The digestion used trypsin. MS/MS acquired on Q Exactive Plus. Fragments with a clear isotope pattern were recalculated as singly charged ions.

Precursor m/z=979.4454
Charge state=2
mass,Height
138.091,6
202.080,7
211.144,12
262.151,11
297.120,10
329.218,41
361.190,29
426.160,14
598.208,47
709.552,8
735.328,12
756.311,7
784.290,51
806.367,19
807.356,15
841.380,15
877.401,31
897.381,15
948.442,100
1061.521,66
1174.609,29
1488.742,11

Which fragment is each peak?
262.151: y2, 735.328: y6, 806.367: y7, 877.401: y8, 948.442: y9, 1061.521: y10, 1174.609: y11, 297.120: b3, 426.160: b4, 598.208: b6, 784.290: b7, 897.381: b8

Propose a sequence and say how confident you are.
(-17.03)-QNAEGDWLIAAATNEESR, 99%

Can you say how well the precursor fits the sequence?
The theoretical m/z is 979.4480, which gives an error of -2.6 ppm.

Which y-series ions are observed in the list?
y2, y6, y7, y8, y9, y10 and y11.

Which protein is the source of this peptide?
Candidate alpha-glycosidase Glycoside hydrolase family 97 (Fjoh_3805, A5FD99), residues 533 to 550.

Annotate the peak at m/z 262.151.
The peak at m/z 262.151 is assigned to y2, which represents the last 2 residues (SR), charge 1+.